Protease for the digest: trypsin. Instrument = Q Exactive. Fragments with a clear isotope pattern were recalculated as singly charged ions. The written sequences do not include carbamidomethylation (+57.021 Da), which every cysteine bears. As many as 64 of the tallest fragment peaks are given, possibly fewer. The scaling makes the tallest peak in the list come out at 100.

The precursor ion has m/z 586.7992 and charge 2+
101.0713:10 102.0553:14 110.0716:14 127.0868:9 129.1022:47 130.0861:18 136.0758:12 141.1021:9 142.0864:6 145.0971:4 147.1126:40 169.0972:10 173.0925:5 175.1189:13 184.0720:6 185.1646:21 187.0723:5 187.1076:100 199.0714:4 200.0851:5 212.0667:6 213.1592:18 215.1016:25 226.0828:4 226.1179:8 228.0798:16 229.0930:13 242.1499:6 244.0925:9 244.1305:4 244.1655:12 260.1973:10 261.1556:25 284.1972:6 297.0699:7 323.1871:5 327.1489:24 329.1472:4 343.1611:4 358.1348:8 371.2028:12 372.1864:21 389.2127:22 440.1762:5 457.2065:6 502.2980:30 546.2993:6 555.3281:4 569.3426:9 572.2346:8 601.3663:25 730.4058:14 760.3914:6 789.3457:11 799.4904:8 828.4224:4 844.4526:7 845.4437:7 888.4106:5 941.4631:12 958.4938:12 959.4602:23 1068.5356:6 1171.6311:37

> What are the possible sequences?
DVNNEVIQNK
Confidence in the match: almost certain

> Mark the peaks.
imm(Q) = 101.0713; imm(E) = 102.0553; y1-H2O = 129.1022; y1-NH3 = 130.0861; y1 = 147.1126; int(VI-CO) = 185.1646; a2 = 187.1076; int(VI) = 213.1592; b2 = 215.1016; int(NE-H2O) = 226.0828; int(NN) = 229.0930; int(IQ) = 242.1499; int(NE) = 244.0925; y2-NH3 = 244.1305; y2 = 261.1556; b3 = 329.1472; int(NEV) = 343.1611; int(NNE) = 358.1348; y3-H2O = 371.2028; y3-NH3 = 372.1864; y3 = 389.2127; int(VNNE) = 457.2065; y4 = 502.2980; b5 = 572.2346; y5 = 601.3663; y6 = 730.4058; y7 = 844.4526; y8-NH3 = 941.4631; y8 = 958.4938

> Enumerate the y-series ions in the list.
y1, y2, y3, y4, y5, y6, y7 and y8.

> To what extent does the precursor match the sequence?
theoretical_mz=586.7989; error=+0.5 ppm.

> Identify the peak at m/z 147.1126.
Assignment for m/z 147.1126: y1, i.e. the last residue (K), charge 1+.